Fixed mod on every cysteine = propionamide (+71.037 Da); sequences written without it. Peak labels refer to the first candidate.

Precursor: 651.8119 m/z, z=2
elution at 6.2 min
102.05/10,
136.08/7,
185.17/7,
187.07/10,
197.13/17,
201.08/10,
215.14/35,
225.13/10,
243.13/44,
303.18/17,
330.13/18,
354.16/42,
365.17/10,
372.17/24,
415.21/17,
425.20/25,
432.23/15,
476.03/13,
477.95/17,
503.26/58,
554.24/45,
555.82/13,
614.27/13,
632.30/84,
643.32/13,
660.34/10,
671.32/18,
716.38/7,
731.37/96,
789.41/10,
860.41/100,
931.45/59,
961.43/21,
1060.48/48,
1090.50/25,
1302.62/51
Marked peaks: 303.18 -> y2 | 432.23 -> y3 | 503.26 -> y4 | 632.30 -> y5 | 731.37 -> y6 | 860.41 -> y7 | 931.45 -> y8 | 1060.48 -> y9 | 243.13 -> b2 | 671.32 -> b6 | 225.13 -> b2-H2O | 354.16 -> b3-H2O | 425.20 -> b4-H2O | 554.24 -> b5-H2O | 102.05 -> a1 | 215.14 -> a2 | 1302.62 -> precursor | 330.13 -> int EAE
Suggested sequence: ELEAEVEAEQR
How sure: firm
Mods: none
Calculated mass: 1301.6099 Da
Error: -0.5 ppm
Backbone bonds with an ion: 8 of 10
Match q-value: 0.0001
Order not shown by the fragments: E1-L2, Q10-R11

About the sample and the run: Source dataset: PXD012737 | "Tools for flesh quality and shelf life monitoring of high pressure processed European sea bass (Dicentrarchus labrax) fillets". The sample was sourced from Dicentrarchus labrax. The digesting enzyme was trypsin. Spectra were acquired on TripleTOF 5600.